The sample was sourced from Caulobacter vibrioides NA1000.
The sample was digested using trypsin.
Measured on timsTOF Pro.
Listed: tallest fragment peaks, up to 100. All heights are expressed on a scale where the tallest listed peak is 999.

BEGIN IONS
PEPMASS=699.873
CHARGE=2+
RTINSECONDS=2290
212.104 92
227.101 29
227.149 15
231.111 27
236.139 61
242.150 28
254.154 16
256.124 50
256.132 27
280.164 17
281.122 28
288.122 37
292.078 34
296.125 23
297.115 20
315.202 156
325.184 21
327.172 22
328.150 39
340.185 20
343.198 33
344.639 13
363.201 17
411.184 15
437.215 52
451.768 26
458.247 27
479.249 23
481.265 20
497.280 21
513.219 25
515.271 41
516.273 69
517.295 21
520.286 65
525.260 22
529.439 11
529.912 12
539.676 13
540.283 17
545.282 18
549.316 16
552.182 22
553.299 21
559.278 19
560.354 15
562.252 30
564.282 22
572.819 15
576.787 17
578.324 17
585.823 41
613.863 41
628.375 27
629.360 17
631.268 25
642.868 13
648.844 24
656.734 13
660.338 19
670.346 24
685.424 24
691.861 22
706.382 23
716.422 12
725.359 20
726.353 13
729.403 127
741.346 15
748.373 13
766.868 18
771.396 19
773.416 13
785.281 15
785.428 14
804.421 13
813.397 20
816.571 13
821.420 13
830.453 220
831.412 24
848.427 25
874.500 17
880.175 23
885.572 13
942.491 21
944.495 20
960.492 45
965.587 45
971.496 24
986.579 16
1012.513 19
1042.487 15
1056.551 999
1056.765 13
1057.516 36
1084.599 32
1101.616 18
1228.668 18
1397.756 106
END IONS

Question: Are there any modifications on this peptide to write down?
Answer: None.

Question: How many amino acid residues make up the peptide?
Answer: The peptide has 13 residues.

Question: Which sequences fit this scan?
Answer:
1) ATGLPETTLGWPR 99%

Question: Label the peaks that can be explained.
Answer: 212.10 is b3-H2O; 227.10 is int(PE); 315.20 is a4; 325.18 is b4-H2O; 328.15 is int(PET); 340.19 is int(LPE); 343.20 is b4; 458.25 is y3; 515.27 is y4; 670.35 is b7; 729.40 is y6; 771.40 is b8; 830.45 is y7; 1056.55 is y9